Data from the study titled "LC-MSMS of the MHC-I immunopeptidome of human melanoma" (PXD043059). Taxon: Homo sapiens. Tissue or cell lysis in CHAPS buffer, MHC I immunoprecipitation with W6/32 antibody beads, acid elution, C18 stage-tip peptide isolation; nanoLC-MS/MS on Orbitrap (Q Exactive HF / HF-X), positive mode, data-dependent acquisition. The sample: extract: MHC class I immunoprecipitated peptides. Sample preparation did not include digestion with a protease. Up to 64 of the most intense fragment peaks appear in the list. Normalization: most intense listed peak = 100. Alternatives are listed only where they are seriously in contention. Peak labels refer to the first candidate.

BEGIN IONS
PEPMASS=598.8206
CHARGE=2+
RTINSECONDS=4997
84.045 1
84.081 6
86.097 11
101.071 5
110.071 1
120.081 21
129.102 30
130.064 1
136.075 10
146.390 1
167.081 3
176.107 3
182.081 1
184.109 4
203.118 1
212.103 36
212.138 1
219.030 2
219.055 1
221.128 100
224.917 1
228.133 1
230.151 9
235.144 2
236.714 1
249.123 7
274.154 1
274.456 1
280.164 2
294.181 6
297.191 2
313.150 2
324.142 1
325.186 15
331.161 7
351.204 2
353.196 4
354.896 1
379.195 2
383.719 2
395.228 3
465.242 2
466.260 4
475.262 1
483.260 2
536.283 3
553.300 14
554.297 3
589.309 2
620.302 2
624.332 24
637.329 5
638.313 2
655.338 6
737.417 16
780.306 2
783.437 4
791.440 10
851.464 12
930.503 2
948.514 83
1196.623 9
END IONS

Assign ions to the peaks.
294.181 is y(2) +KF; 395.228 is y(3) +T; 553.300 is y(5) +SA; 624.332 is y(6) +A; 737.417 is y(7) +I; 851.464 is y(8) +N; 948.514 is y(9) +P; 249.123 is b(2) +TF; 930.503 is y(9)-H2O; 221.128 is a(2); 1196.623 is parent; 184.109 is internal PN-CO; 212.103 is internal PN; 212.138 is internal TK-H2O; 228.133 is internal NI; 230.151 is internal TK; 325.186 is internal PNI; 331.161 is internal ASAT; 554.297 is internal PNIASA; 84.081 is imm K-NH3; 86.097 is imm L/I; 120.081 is imm F

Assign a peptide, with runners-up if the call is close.
1. TFPNIASATKF, 99%

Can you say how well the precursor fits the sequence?
Referenced to the computed m/z of 598.8191, the error is +2.4 ppm.

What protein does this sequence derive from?
Heme oxygenase 1 (HMOX1, P09601), residues 168 to 178.

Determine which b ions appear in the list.
b2.